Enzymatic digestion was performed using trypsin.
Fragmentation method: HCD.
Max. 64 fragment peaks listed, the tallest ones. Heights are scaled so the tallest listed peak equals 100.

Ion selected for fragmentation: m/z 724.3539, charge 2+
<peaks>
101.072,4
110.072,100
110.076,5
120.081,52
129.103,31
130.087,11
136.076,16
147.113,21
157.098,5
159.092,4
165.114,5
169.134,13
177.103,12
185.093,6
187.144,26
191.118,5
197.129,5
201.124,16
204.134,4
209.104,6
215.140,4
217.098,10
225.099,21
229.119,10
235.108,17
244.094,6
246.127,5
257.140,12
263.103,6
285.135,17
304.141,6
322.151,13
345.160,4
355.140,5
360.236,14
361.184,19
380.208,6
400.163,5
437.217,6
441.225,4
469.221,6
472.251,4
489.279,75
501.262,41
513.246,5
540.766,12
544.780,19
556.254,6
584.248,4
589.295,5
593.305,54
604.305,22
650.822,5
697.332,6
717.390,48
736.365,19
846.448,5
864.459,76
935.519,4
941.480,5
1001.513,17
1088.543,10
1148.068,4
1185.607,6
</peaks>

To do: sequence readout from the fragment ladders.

For precursor m/z 724.3539 and charge 2+: neutral mass 1446.693 Da.

For the y series, read from the C-terminus and start from water plus a proton (19.018):
y1 147.113: +128.095 = K
y2 204.134: +57.021 = G
y3 360.236: +156.102 = R
y4 489.279: +129.043 = E
y5 604.305: +115.026 = D
y6 717.390: +113.085 = L/I
y7 864.459: +147.069 = F
y8 1001.513: +137.054 = H
y9 1088.543: +87.030 = S
y10 1185.607: +97.064 = P
Remaining mass between the last y ion and MH+: 262.09 = possibly D + F, or M + M (order not shown)

In the b series, reading runs from the N-terminus and begins at a proton (1.007):
b2 263.103: +262.096 = possibly D + F, or M + M (order not shown)
b(n) 584.248: +321.145 = residues not identified by this step

These singly charged ions give only part of the sequence: {262.096}PSHFLDERGK. L = Leu or Ile.

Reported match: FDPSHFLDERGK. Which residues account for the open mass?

FD accounts for the 262.096 gap (calc. 262.095).
Peptide mass: 1446.689 Da (calculated).

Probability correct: 99%
What each peak is: imm. H (110.072) | imm. F (120.081) | y1-H2O (129.103) | y1-NH3 (130.087) | y1 (147.113) | PS-CO internal (157.098) | PS internal (185.093) | LD-CO internal (201.124) | y2 (204.134) | SH internal (225.099) | LD internal (229.119) | a2 (235.108) | HF-CO internal (257.140) | b2 (263.103) | HF internal (285.135) | PSH-H2O internal (304.141) | PSH internal (322.151) | y3 (360.236) | PSHF internal (469.221) | y4-NH3 (472.251) | y4 (489.279) | y8 2+ (501.262) | HFLD internal (513.246) | y9 2+ (544.780) | a5 (556.254) | b5 (584.248) | y10 2+ (593.305) | y5 (604.305) | y11 2+ (650.822) | PSHFLD internal (697.332) | y6 (717.390) | y7-H2O (846.448) | y7 (864.459) | y8 (1001.513) | y9 (1088.543) | y10 (1185.607)